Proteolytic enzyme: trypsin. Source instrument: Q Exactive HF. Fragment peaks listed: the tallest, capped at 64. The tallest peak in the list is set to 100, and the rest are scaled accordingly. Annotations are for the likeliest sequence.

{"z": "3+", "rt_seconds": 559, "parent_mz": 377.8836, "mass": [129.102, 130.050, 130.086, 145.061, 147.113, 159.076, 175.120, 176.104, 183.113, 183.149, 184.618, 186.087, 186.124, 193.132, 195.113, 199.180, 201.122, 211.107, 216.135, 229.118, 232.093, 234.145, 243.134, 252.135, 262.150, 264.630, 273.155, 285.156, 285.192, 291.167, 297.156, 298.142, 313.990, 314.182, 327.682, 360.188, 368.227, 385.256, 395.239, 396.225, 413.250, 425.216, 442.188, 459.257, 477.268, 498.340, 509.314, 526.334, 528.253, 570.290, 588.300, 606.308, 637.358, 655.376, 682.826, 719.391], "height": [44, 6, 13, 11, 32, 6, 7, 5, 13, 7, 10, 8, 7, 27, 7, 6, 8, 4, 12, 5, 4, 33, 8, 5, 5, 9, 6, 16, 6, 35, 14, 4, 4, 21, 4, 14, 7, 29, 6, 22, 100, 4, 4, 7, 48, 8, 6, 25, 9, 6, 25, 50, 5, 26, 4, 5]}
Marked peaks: 147.113: y(1) | 234.145: y(2) | 291.167: y(3) | 477.268: y(5) | 606.308: y(6) | 719.391: y(7) | 186.124: b(2) | 314.182: b(3) | 413.250: b(4) | 526.334: b(5) | 655.376: b(6) | 129.102: y(1)-18 | 130.086: y(1)-17 | 216.135: y(2)-18 | 273.155: y(3)-18 | 360.188: y(4)-18 | 459.257: y(5)-18 | 588.300: y(6)-18 | 297.156: b(3)-17 | 395.239: b(4)-18 | 396.225: b(4)-17 | 509.314: b(5)-17 | 637.358: b(6)-18 | 385.256: a(4) | 498.340: a(5) | 145.061: internal-SG | 186.087: internal-GQ | 201.122: internal-EV-28 | 211.107: internal-EV-18 | 229.118: internal-EV | 232.093: internal-SGS | 243.134: internal-LE | 285.156: internal-GQV
Peptide candidates:
* KGQVLEVSGSK: confident
Elemental formula: C48H86N14O17 | Theoretical neutral mass: 1130.6295 Da | Precursor mass error: -0.5 ppm | Share of listed intensity explained: 80% | Bond coverage: 8 of 10 | Measured neutral mass: 1130.629 Da | Order not shown by the fragments: K1-G2, V7-S8